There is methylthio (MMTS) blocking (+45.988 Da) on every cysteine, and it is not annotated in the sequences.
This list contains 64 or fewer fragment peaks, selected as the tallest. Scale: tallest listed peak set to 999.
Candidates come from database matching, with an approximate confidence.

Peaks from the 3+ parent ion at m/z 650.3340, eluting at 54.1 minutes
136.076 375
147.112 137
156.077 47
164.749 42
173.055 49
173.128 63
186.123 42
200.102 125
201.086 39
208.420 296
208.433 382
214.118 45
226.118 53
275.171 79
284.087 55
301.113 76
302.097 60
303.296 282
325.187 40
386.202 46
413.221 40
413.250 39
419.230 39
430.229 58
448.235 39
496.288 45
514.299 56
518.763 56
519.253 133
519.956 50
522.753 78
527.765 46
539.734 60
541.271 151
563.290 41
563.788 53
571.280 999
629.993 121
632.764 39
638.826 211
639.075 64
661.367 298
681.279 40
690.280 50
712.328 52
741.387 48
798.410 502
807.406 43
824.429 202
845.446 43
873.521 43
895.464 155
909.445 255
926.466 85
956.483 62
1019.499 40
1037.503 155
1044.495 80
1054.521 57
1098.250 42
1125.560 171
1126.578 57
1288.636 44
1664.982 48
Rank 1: KNVATFYAQQGSLHEQK
Match confidence: 0.99
Molecular formula: C86H133N25O27
Explained intensity: 50%
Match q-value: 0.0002
Protein: NEDD4-binding protein 2-like 2 (N4bp2, F8VQG7)
Organism: Mus musculus
Measured neutral mass: 1947.980 Da
Order taken from the database: K1-A4, S12-L13, H14-E15
Ion assignments: 798.410: y7 | 136.076: immonium Y | 661.367: b6 | 909.445: y8-NH3 | 824.429: b7 | 1125.560: y10 | 1037.503: y9-NH3 | 895.464: b8 | 541.271: y4 | 147.112: y1 | 519.253: y9-NH3^2 | 200.102: int. AQ | 926.466: y8 | 275.171: y2 | 1054.521: y9 | 514.299: b5 | 518.763: y9-H2O^2 | 226.118: b2-NH3 | 563.788: y10^2 iso1 | 741.387: y6 | 386.202: y3-H2O | 527.765: y9^2 | 214.118: int. NV | 496.288: b5-H2O | 1288.636: y11 | 807.406: b7-NH3 | 186.123: int. NV-CO | 563.290: y10^2 | 325.187: b3-NH3 | 413.250: b4 | 448.235: b8^2 | 419.230: int. VATF

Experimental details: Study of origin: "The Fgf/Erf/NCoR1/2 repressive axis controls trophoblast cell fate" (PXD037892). The sample was obtained from Mus musculus. Sample details: strain: TSGFP trophoblast stem cell line; material: trophoblast stem cells; genotype: Tbl1x-3xFlag overexpression; treatment: PD0325901; dose: 3 µM; extract: anti-FLAG co-immunoprecipitation of nuclear extract, on-bead digest; method: Q Exactive HF. Cleaved with trypsin. The spectra were recorded with HCD fragmentation.